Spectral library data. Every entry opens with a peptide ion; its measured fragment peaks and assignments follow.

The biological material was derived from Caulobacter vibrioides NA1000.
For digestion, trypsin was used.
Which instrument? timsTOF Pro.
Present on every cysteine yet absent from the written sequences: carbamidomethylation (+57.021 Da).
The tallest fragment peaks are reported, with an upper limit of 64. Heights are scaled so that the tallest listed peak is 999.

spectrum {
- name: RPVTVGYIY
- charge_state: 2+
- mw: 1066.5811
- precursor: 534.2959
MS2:
m/z=209.129; intensity=22
m/z=233.165; intensity=28
m/z=235.104; intensity=37
m/z=263.101; intensity=24
m/z=268.168; intensity=30; annotation=b5-H2O++
m/z=272.168; intensity=75
m/z=282.183; intensity=22
m/z=351.235; intensity=29
m/z=394.209; intensity=28
m/z=410.252; intensity=43
m/z=410.764; intensity=63
m/z=411.237; intensity=26
m/z=433.812; intensity=27
m/z=441.773; intensity=17
m/z=444.824; intensity=17
m/z=451.249; intensity=19
m/z=453.789; intensity=36
m/z=454.274; intensity=73; annotation=b4+
m/z=458.236; intensity=15
m/z=461.805; intensity=27
m/z=463.795; intensity=47
m/z=479.261; intensity=29
m/z=507.334; intensity=28
m/z=525.520; intensity=19
m/z=543.288; intensity=78
m/z=556.335; intensity=14
m/z=609.392; intensity=16
m/z=610.365; intensity=476; annotation=b6+
m/z=611.332; intensity=44
m/z=619.342; intensity=19
m/z=622.364; intensity=15
m/z=656.375; intensity=15
m/z=681.413; intensity=17
m/z=690.387; intensity=20
m/z=692.378; intensity=22
m/z=728.422; intensity=31
m/z=738.315; intensity=12
m/z=745.432; intensity=309; annotation=a7+
m/z=745.462; intensity=20
m/z=746.375; intensity=29
m/z=746.417; intensity=47
m/z=756.393; intensity=22
m/z=756.423; intensity=22
m/z=764.414; intensity=36
m/z=772.451; intensity=34
m/z=773.427; intensity=999; annotation=b7+
m/z=773.466; intensity=190
m/z=773.834; intensity=15
m/z=794.488; intensity=14
m/z=799.437; intensity=24
m/z=800.359; intensity=29
m/z=808.419; intensity=63
m/z=822.515; intensity=34
m/z=841.456; intensity=20
m/z=841.498; intensity=14
m/z=858.500; intensity=105
m/z=859.534; intensity=92
m/z=870.489; intensity=18
m/z=885.820; intensity=19
m/z=886.510; intensity=252; annotation=b8+
m/z=888.541; intensity=18
m/z=889.512; intensity=42
m/z=956.519; intensity=63
m/z=1029.572; intensity=44
}
Certainty: high, 85%

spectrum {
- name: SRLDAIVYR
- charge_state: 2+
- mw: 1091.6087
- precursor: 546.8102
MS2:
m/z=321.155; intensity=16; annotation=y2-NH3+
m/z=458.270; intensity=19
m/z=472.248; intensity=31; annotation=b4+
m/z=543.294; intensity=10; annotation=b5+
m/z=621.372; intensity=36; annotation=y5+
m/z=656.353; intensity=25
m/z=656.369; intensity=22; annotation=b6+
m/z=736.394; intensity=19; annotation=y6+
m/z=755.436; intensity=28; annotation=b7+
m/z=849.481; intensity=34; annotation=y7+
m/z=918.503; intensity=26; annotation=b8+
m/z=1092.612; intensity=999; annotation=parent+
}
Certainty: very high, 99%

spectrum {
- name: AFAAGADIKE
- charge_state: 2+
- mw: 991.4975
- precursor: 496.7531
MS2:
m/z=219.113; intensity=42; annotation=b2+
m/z=242.184; intensity=24; annotation=internal-IK
m/z=244.052; intensity=22
m/z=246.124; intensity=23
m/z=276.153; intensity=206; annotation=y2+
m/z=290.148; intensity=149; annotation=b3+
m/z=306.129; intensity=19
m/z=311.167; intensity=15
m/z=314.216; intensity=17
m/z=315.126; intensity=106; annotation=internal-AGAD
m/z=318.144; intensity=26
m/z=329.179; intensity=19
m/z=340.157; intensity=23
m/z=344.213; intensity=16
m/z=347.170; intensity=39; annotation=internal-FAAG
m/z=357.165; intensity=30
m/z=357.176; intensity=38; annotation=internal-GADI
m/z=373.214; intensity=14
m/z=382.208; intensity=20
m/z=386.165; intensity=198
m/z=389.238; intensity=77; annotation=y3+
m/z=400.214; intensity=59
m/z=418.208; intensity=26; annotation=b5+
m/z=428.209; intensity=56
m/z=428.249; intensity=35; annotation=internal-ADIK
m/z=431.223; intensity=18
m/z=442.800; intensity=34
m/z=454.225; intensity=49
m/z=461.730; intensity=16
m/z=466.240; intensity=16
m/z=471.252; intensity=50
m/z=481.245; intensity=43
m/z=485.270; intensity=57
m/z=487.246; intensity=17; annotation=y4-NH3+
m/z=487.277; intensity=15
m/z=489.238; intensity=30; annotation=b6+
m/z=499.250; intensity=118
m/z=504.262; intensity=94; annotation=y4+
m/z=515.218; intensity=22
m/z=556.310; intensity=26
m/z=575.300; intensity=66; annotation=y5+
m/z=581.271; intensity=52
m/z=602.298; intensity=23
m/z=604.268; intensity=53; annotation=b7+
m/z=627.347; intensity=34
m/z=632.324; intensity=528; annotation=y6+
m/z=632.355; intensity=27
m/z=634.299; intensity=33
m/z=646.316; intensity=16
m/z=676.370; intensity=20
m/z=685.348; intensity=20; annotation=y7-H2O+
m/z=694.308; intensity=15
m/z=703.359; intensity=578; annotation=y7+
m/z=746.399; intensity=22
m/z=756.387; intensity=88; annotation=y8-H2O+
m/z=769.340; intensity=18
m/z=774.374; intensity=39
m/z=774.398; intensity=999; annotation=y8+
m/z=775.365; intensity=26
m/z=775.431; intensity=25
m/z=776.227; intensity=21
m/z=921.448; intensity=19; annotation=y9+
m/z=922.474; intensity=29
m/z=954.576; intensity=52
}
Certainty: very high, 99%

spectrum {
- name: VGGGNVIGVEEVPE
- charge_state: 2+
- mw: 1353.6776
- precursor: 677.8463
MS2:
m/z=245.113; intensity=999; annotation=y2+
m/z=247.119; intensity=60
m/z=340.147; intensity=74
m/z=340.157; intensity=79
m/z=356.226; intensity=60
m/z=357.186; intensity=71
m/z=385.189; intensity=94
m/z=386.181; intensity=57
m/z=415.180; intensity=134; annotation=internal-GVEE
m/z=439.226; intensity=218
m/z=441.246; intensity=68
m/z=453.246; intensity=144
m/z=456.257; intensity=107; annotation=a6+
m/z=467.225; intensity=66; annotation=b6-NH3+
m/z=481.233; intensity=69
m/z=484.251; intensity=301; annotation=b6+
m/z=498.265; intensity=320
m/z=498.294; intensity=65
m/z=514.248; intensity=207
m/z=528.274; intensity=79
m/z=538.300; intensity=175
m/z=543.780; intensity=157
m/z=569.341; intensity=207; annotation=a7+
m/z=571.304; intensity=126
m/z=580.306; intensity=363; annotation=b7-NH3+
m/z=590.740; intensity=59
m/z=591.254; intensity=75
m/z=597.315; intensity=60
m/z=597.332; intensity=345; annotation=b7+
m/z=599.340; intensity=165
m/z=612.336; intensity=100
m/z=627.333; intensity=87
m/z=627.367; intensity=62
m/z=637.322; intensity=182
m/z=637.350; intensity=60
m/z=641.335; intensity=73
m/z=652.394; intensity=103
m/z=654.355; intensity=291; annotation=b8+
m/z=669.298; intensity=169
m/z=673.656; intensity=62
m/z=725.427; intensity=208; annotation=a9+
m/z=726.395; intensity=115
m/z=736.397; intensity=72; annotation=b9-NH3+
m/z=753.425; intensity=392; annotation=b9+
m/z=784.397; intensity=61
m/z=812.432; intensity=109
m/z=855.422; intensity=78
m/z=882.458; intensity=215; annotation=b10+
m/z=895.415; intensity=98
m/z=914.448; intensity=76
m/z=970.381; intensity=86
m/z=970.552; intensity=69
m/z=989.495; intensity=110
m/z=993.497; intensity=74; annotation=b11-H2O+
m/z=1011.509; intensity=404; annotation=b11+
m/z=1074.568; intensity=86
m/z=1082.585; intensity=143; annotation=a12+
m/z=1086.552; intensity=98
m/z=1092.565; intensity=200; annotation=b12-H2O+
m/z=1110.577; intensity=810; annotation=b12+
m/z=1112.567; intensity=118
m/z=1223.518; intensity=332
m/z=1337.602; intensity=401
m/z=1356.608; intensity=450
}
Certainty: very high, 99%

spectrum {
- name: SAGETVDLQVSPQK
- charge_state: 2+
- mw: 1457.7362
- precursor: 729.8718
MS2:
m/z=259.090; intensity=127
m/z=317.148; intensity=129
m/z=355.151; intensity=143
m/z=367.233; intensity=113
m/z=372.224; intensity=999; annotation=y3+
m/z=401.162; intensity=157
m/z=410.169; intensity=188
m/z=418.187; intensity=174
m/z=428.177; intensity=125; annotation=b5-H2O+
m/z=440.210; intensity=113
m/z=442.246; intensity=169
m/z=446.188; intensity=115; annotation=b5+
m/z=459.259; intensity=301; annotation=y4+
m/z=468.081; intensity=167
m/z=482.219; intensity=113
m/z=483.221; intensity=129
m/z=486.208; intensity=110
m/z=512.637; intensity=172
m/z=527.246; intensity=113; annotation=b6-H2O+
m/z=545.258; intensity=129; annotation=b6+
m/z=549.224; intensity=136
m/z=558.324; intensity=216; annotation=y5+
m/z=559.320; intensity=150
m/z=562.669; intensity=113
m/z=575.216; intensity=143
m/z=586.328; intensity=197
m/z=587.195; intensity=129
m/z=605.310; intensity=127
m/z=620.162; intensity=167
m/z=624.626; intensity=122
m/z=627.796; intensity=212
m/z=631.336; intensity=120
m/z=655.823; intensity=197
m/z=682.224; intensity=155
m/z=685.992; intensity=160
m/z=686.388; intensity=324; annotation=y6+
m/z=687.383; intensity=548
m/z=693.887; intensity=143
m/z=703.350; intensity=179
m/z=705.313; intensity=132
m/z=709.663; intensity=160
m/z=710.330; intensity=115
m/z=712.357; intensity=127
m/z=714.794; intensity=108
m/z=716.382; intensity=125
m/z=720.903; intensity=148
m/z=731.833; intensity=129
m/z=770.371; intensity=118
m/z=791.674; intensity=125
m/z=799.468; intensity=334; annotation=y7+
m/z=802.453; intensity=113
m/z=839.207; intensity=136
m/z=875.950; intensity=136
m/z=896.408; intensity=132
m/z=901.422; intensity=115; annotation=b9+
m/z=914.488; intensity=270; annotation=y8+
m/z=915.492; intensity=367
m/z=984.945; intensity=172
m/z=1013.548; intensity=313; annotation=y9+
m/z=1115.618; intensity=371
m/z=1282.666; intensity=522; annotation=y12-H2O+
m/z=1300.677; intensity=395; annotation=y12+
m/z=1440.725; intensity=432
m/z=1458.735; intensity=926; annotation=parent+
}
Certainty: very high, 99%